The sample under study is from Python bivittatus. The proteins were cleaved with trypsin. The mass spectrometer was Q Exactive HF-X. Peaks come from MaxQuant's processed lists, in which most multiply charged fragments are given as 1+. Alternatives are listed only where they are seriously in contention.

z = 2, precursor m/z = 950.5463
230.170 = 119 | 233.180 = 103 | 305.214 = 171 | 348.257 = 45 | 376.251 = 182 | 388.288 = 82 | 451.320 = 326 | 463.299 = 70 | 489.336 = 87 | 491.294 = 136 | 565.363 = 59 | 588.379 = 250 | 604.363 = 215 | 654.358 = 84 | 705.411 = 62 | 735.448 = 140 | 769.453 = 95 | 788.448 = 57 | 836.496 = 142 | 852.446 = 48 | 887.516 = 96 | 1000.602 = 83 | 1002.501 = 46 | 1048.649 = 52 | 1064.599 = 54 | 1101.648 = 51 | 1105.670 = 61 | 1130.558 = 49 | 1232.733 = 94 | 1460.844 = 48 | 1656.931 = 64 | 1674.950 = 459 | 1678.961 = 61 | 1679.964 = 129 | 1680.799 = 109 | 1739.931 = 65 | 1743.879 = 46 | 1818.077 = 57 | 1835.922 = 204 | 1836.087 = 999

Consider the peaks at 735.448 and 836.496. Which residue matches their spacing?
With a residue mass of 101.048, threonine (T) matches the gap of 101.048.

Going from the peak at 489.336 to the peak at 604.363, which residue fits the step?
The gap equals 115.027 and corresponds to aspartate (D), which has a residue mass of 115.027.

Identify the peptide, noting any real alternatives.
(+304.21)-ALDTM(+15.99)VLTFHK(+304.21)
Probability: 99%
Runners-up: -

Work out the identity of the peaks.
{"y(1)": 451.320, "y(2)": 588.379, "y(3)": 735.448, "y(4)": 836.496, "y(6)": 1048.649, "b(1)": 376.251, "b(2)": 489.336, "b(3)": 604.363, "b(4)": 705.411, "b(5)": 852.446, "b(7)": 1064.599, "y(8)-64": 1232.733, "y(10)-64": 1460.844, "b(5)-64": 788.448, "b(6)-64": 887.516, "b(7)-64": 1000.602, "b(8)-64": 1101.648, "a(1)": 348.257, "whole tag": 305.214}

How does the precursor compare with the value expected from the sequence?
The theoretical m/z is 950.5465, which gives an error of -0.2 ppm.

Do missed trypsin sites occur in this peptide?
None present.